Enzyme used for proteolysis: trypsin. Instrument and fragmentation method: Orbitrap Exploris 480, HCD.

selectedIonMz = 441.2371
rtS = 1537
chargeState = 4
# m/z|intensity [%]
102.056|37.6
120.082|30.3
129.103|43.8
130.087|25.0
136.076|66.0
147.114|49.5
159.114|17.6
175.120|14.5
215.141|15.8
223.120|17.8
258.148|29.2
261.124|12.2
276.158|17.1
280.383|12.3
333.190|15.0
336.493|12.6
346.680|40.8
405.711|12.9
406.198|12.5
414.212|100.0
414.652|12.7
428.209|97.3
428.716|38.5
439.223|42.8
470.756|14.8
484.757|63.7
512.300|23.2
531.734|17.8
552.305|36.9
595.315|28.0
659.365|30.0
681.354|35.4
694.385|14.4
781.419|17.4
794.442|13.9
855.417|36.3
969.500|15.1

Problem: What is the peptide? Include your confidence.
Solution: KSHQNPYIIELYEK
Confidence: near certain, 99%

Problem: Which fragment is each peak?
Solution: 102.056 immonium E; 129.103 y1-H2O; 130.087 y1-NH3; 136.076 immonium Y; 147.114 y1; 258.148 y2-H2O; 261.124 internal PY; 276.158 y2; 346.680 b6^2; 406.198 internal ELY; 428.209 b7^2; 439.223 y3; 484.757 b8^2; 552.305 y4; 681.354 y5; 794.442 y6; 855.417 b7

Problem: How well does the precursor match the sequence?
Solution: The calculated m/z equals 441.2347; accordingly, the error equals +5.4 ppm.

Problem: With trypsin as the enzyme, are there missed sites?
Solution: 1, on the C-terminal side of K1.

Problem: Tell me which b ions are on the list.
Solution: b6, b7 and b8.

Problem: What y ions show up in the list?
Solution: y1, y2, y3, y4, y5 and y6.